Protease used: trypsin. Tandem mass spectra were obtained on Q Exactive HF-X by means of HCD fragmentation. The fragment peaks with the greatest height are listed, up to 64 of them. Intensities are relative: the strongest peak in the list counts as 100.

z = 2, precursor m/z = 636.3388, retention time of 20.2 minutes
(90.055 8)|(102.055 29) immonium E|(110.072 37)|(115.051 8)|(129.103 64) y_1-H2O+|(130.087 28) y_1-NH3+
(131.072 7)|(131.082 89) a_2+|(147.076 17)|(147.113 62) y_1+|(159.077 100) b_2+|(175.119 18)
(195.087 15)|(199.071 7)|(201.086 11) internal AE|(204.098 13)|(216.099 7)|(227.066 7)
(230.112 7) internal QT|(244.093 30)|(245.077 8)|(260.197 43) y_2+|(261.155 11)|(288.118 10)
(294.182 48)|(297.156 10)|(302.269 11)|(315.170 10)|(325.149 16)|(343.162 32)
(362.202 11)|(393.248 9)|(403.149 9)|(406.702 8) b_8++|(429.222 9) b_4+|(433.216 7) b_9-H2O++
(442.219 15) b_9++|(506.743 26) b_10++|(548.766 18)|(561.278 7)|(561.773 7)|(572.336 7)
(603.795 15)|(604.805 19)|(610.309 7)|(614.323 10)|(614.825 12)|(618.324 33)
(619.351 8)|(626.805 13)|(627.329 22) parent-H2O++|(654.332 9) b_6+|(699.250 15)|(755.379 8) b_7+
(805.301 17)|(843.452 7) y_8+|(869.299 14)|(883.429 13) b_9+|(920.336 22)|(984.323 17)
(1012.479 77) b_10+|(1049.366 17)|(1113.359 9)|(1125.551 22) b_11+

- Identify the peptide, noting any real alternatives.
  1. TGRNPQTGAEIK | 99%

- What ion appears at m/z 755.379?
  What appears at m/z 755.379 is b_7+, namely the first 7 residues (TGRNPQT), charge 1+.